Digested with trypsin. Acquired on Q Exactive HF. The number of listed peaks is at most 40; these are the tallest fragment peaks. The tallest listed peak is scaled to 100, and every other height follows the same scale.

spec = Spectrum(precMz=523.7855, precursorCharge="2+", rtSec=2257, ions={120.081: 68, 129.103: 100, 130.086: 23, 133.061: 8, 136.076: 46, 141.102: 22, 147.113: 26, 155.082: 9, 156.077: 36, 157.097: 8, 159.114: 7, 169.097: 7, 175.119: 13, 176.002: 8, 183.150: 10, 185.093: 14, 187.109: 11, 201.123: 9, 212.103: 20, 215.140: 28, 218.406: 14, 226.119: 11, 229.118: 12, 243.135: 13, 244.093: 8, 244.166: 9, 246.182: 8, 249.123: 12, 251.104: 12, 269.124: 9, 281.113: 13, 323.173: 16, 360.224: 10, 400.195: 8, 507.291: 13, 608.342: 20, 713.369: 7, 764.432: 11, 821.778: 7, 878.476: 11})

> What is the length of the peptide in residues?
The peptide is 10 residues long.

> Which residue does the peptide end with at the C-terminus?
Lysine, i.e. K.

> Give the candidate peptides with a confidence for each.
APNGVTFNVK, 99%

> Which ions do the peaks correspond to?
- 129.103: y1-H2O
- 120.081: immonium F
- 147.113: y1
- 130.086: y1-NH3
- 141.102: a2
- 608.342: y5
- 507.291: y4
- 764.432: y7
- 878.476: y8
- 360.224: y3
- 269.124: PNG internal
- 246.182: y2
- 169.097: b2

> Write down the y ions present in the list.
y1, y2, y3, y4, y5, y7 and y8.

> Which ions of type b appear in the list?
b2.

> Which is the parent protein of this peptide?
Outer mitochondrial membrane protein porin (ABL_02095, A0A100I9Y4, Aspergillus niger), residues 49 to 58; the same sequence is also encoded elsewhere (other genes: 6).

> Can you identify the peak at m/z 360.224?
m/z 360.224 = y3; the last 3 residues (NVK), charge 1+.